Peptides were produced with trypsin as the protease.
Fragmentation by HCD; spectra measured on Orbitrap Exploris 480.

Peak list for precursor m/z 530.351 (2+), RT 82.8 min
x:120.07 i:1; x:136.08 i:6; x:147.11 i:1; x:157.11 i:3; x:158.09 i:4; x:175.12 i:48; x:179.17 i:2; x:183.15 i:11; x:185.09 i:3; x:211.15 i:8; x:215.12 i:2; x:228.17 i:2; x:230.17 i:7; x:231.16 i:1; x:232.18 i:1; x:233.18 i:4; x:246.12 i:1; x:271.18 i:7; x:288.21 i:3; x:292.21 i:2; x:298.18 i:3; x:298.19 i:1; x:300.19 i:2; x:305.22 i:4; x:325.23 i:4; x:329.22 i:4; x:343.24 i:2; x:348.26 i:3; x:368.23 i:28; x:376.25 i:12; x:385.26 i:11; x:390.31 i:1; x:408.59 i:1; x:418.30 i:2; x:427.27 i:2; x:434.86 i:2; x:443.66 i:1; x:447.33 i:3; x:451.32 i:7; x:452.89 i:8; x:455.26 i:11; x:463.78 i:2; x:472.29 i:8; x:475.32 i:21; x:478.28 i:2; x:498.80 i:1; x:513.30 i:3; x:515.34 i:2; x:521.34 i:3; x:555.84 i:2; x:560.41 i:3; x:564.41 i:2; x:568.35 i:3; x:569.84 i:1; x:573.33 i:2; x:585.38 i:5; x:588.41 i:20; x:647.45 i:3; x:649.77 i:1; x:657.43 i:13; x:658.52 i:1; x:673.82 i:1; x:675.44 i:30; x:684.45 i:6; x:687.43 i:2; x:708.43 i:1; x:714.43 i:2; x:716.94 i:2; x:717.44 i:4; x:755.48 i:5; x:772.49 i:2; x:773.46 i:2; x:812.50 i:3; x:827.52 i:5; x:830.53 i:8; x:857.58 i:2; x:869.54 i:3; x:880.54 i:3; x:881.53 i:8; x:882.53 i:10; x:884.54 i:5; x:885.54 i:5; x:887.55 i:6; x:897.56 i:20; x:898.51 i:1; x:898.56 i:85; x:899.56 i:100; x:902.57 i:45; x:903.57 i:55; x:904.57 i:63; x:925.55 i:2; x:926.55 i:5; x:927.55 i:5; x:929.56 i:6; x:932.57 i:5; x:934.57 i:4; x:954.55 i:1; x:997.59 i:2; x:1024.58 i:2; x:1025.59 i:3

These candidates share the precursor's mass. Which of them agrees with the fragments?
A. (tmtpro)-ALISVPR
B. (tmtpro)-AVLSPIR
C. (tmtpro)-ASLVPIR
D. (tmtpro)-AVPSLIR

Answer B: (tmtpro)-AVLSPIR.

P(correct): 99%
Marked peaks: 175.12 = y1; 288.21 = y2; 385.26 = y3; 472.29 = y4; 585.38 = y5; 684.45 = y6; 376.25 = b1; 475.32 = b2; 588.41 = b3; 675.44 = b4; 772.49 = b5; 157.11 = y1-H2O; 158.09 = y1-NH3; 271.18 = y2-NH3; 368.23 = y3-NH3; 455.26 = y4-NH3; 568.35 = y5-NH3; 657.43 = b4-H2O; 348.26 = a1; 447.33 = a2; 560.41 = a3; 647.45 = a4; 521.34 = prec-H2O 2+; 298.18 = LSP internal; 300.19 = VLS internal; 305.22 = tag ion